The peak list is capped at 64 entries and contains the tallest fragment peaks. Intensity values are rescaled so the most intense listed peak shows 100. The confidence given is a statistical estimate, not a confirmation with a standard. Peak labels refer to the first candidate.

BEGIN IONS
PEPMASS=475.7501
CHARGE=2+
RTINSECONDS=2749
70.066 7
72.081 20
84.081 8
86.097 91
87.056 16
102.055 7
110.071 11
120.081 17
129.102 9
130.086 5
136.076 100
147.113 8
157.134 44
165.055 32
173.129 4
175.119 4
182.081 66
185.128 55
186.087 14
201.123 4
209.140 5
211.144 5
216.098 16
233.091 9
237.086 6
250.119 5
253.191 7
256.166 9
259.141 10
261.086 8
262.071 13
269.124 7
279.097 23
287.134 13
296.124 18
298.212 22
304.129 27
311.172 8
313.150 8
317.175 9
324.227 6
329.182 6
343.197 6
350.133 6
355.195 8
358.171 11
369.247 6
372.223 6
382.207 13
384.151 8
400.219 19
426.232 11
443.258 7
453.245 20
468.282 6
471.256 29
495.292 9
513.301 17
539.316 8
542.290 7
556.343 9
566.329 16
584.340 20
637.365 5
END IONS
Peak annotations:
86.097,imm L/I
87.056,imm N
136.076,imm Y
157.134,a2+
182.081,y1+
185.128,b2+
186.087,int AN
216.098,int ASG
256.166,int ALA
279.097,y2-NH3+
287.134,int ASGA
296.124,y2+
298.212,b3+
329.182,int LASG
343.197,int ALAS
350.133,y3-NH3+
369.247,b4+
495.292,b6-H2O+
513.301,b6+
556.343,a7+
566.329,b7-H2O+
584.340,b7+
637.365,b8-H2O+
Match: LALASGAANY - high
Molecular formula: C42H67N11O14 | Calculated mass: 949.4869 Da | Precursor error: -1.3 ppm | Bonds covered: 7 of 9 | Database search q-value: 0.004 | Organism: Sordaria macrospora | Order not fixed by the main ion series: L1-A2, S5-G6

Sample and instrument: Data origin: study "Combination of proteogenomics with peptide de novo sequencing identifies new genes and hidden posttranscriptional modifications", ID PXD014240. Origin (species): Sordaria macrospora. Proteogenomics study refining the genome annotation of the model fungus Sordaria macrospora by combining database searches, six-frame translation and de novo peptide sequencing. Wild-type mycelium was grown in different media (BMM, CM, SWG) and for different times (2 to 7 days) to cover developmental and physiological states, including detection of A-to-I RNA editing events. Sample conditions: strain: R19027 (wild type); genotype: wild type; genome: PRJNA391581; material: mycelium; time: 7 days; medium: BMM liquid medium; method: trypsin digestion, pH 8. enzyme=trypsin.